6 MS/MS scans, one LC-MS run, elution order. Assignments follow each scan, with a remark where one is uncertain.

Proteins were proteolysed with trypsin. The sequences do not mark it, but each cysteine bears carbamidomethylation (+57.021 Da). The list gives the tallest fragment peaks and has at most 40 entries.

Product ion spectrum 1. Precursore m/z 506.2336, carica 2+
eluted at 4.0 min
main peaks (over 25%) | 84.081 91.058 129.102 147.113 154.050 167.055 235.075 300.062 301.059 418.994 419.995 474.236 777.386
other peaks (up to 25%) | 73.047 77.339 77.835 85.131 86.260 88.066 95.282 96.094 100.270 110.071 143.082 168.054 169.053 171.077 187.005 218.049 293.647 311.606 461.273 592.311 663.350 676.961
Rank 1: SM[Oxidation]NAMGEKK (confidence 0.95)
Elemental formula: C39H70N12O15S2
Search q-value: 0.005
Observed mass: 1010.453 Da
Identified fragments:
* 147.113 = y1
* 461.273 = y4
* 592.311 = y5
* 663.350 = y6
* 777.386 = y7
* 235.075 = b2
* 129.102 = y1-H2O
* 171.077 = b2-CH4SO
* 474.236 = prec-CH4SO²⁺
* 84.081 = imm. K-NH3

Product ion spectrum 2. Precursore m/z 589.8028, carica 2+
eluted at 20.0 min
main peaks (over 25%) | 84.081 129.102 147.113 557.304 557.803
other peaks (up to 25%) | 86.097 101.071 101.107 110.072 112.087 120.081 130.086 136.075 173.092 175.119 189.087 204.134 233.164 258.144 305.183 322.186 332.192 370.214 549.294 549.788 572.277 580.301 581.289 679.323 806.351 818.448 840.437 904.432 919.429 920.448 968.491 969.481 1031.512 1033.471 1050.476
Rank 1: FLDRM[Oxidation]PAGQK (confidence 0.90)
Elemental formula: C51H83N15O15S
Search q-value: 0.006
Observed mass: 1177.591 Da
Identified fragments:
* 147.113 = y1
* 332.192 = y3
* 679.323 = b5
* 904.432 = b8
* 129.102 = y1-H2O
* 130.086 = y1-NH3
* 258.144 = y2-NH3
* 840.437 = b8-CH4SO
* 968.491 = b9-CH4SO
* 233.164 = a2
* 557.803 = prec-CH4SO²⁺
* 581.289 = prec-NH3²⁺
* 84.081 = imm. K-NH3
* 86.097 = imm. L/I
* 101.071 = imm. Q
* 101.107 = imm. K
* 112.087 = imm. R-NH3
* 120.081 = imm. F

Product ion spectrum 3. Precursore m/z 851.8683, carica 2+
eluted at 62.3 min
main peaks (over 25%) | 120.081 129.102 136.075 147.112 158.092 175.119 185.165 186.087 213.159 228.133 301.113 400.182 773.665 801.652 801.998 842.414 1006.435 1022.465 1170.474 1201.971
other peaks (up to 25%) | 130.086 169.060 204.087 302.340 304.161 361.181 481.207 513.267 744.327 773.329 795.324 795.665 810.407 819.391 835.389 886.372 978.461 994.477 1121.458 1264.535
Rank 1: no peptide assigned
Observed mass: 1701.722 Da

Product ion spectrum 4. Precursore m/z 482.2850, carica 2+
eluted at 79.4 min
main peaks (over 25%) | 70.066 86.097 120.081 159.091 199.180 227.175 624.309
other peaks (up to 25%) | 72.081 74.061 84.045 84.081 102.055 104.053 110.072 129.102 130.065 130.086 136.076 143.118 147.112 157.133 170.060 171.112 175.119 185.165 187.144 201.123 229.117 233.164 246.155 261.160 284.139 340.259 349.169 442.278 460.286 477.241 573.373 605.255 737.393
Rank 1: IILHPENK (confidence 0.45)
Observed mass: 962.555 Da
Identified fragments:
* 147.112 = y1
* 624.309 = y5
* 737.393 = y6
* 227.175 = b2
* 340.259 = b3
* 129.102 = y1-H2O
* 130.086 = y1-NH3
* 199.180 = a2
* 70.066 = imm. P
* 84.045 = imm. E-H2O
* 84.081 = imm. K-NH3
* 86.097 = imm. L/I
* 102.055 = imm. E
* 110.072 = imm. H

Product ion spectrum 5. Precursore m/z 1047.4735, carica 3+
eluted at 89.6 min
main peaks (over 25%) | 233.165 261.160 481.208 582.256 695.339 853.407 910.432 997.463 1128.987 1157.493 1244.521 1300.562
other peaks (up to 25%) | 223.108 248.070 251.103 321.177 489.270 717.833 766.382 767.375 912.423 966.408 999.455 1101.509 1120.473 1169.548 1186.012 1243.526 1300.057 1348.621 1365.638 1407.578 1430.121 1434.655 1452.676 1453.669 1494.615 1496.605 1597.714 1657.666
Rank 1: unknown
Observed mass: 3139.399 Da

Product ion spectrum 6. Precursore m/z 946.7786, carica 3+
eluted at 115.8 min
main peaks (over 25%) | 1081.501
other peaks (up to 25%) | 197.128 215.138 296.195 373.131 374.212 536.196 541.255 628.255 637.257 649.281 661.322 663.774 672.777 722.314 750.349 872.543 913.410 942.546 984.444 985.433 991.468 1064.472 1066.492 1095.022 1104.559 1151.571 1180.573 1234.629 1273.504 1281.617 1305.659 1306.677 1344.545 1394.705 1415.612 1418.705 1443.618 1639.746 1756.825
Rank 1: no peptide assigned
Observed mass: 2837.314 Da